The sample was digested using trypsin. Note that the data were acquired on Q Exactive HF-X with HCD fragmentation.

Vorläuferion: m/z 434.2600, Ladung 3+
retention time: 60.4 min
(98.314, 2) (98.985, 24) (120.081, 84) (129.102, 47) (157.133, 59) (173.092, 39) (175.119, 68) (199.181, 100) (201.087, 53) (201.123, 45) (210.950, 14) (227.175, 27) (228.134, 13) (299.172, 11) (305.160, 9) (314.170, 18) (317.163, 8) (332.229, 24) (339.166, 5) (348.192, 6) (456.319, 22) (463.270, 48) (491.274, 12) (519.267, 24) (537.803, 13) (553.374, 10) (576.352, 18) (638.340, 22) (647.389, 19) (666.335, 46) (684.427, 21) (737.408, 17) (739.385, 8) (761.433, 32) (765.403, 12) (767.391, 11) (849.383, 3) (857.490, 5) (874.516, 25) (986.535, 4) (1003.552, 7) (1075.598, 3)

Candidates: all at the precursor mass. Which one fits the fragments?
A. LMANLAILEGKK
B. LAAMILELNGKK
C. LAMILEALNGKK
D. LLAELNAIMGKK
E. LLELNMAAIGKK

D, namely LLAELNAIMGKK. Matched ions (b and y): 1 for A, 1 for B, 1 for C, 9 for D and 3 for E.

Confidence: 0.99
Interpreted peaks: {"y(1)-H2O": 129.102, "a(2)": 199.181, "b(2)": 227.175, "int LNA": 299.172, "int LAE": 314.170, "int MGK": 317.163, "y(3)": 332.229, "y(4)": 463.270, "y(10) 2+": 537.803, "y(5)": 576.352, "y(6)": 647.389, "y(7)": 761.433, "y(8)-NH3": 857.490, "y(8)": 874.516, "y(9)-NH3": 986.535, "y(9)": 1003.552}